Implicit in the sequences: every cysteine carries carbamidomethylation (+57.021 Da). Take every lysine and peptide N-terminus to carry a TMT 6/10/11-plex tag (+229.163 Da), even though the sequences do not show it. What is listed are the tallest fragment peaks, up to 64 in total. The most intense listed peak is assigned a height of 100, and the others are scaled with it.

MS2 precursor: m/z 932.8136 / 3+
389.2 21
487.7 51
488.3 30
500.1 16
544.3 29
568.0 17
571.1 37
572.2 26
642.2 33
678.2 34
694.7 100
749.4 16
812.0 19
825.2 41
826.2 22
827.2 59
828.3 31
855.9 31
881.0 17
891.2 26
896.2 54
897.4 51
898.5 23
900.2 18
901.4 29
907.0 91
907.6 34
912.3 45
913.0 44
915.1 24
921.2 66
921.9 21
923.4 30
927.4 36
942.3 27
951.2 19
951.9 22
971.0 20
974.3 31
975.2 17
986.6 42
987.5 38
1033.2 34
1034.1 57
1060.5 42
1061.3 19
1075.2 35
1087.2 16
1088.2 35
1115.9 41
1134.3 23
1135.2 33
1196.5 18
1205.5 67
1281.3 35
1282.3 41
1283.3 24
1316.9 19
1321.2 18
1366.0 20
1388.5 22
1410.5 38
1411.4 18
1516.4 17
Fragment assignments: {"389.2": "y3 +LTR", "678.2": "y6 +SSD", "825.2": "y7 +F", "896.2": "y8 +A", "1033.2": "y9 +H", "1134.3": "y10 +T", "1281.3": "y11 +F", "812.0": "y14++ +NVQ", "912.3": "y16++ +LS", "500.1": "b3 +QAA", "571.1": "b4 +A", "642.2": "b5 +A", "827.2": "b7 +GQ", "974.3": "b8 +F", "544.3": "b9++ +L", "694.7": "b12++ +SNV", "951.2": "b16++", "986.6": "b17++ +A", "1060.5": "b18++ +F", "749.4": "b13-H2O++", "942.3": "b16-NH3++ or b16-H2O++", "826.2": "y7 M+1", "828.3": "b7 M+1", "975.2": "b8 M+1"}
Putative IDs:
1) QAAAAGQFLSNVQFTHAFSSDLTR, 99%
PTMs: only the fixed ones | Error: -0.1 ppm | Explained intensity: 39% | Bond coverage: 15 of 23 | From protein: Fructose-2,6-bisphosphatase TIGAR (Tigar, Q8BZA9) | Taxon: Mus musculus | Precursor neutral mass: 2795.419 Da | Order not shown by the fragments: Q1-A3, G6-Q7, N11-V12, S19-D21, L22-R24

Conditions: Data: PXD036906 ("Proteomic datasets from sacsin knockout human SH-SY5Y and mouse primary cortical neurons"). The sample material stems from Mus musculus. Peptides were produced with trypsin as the protease. Fragmented by CID. Low-resolution MS/MS; allow 0.5 m/z on fragment masses.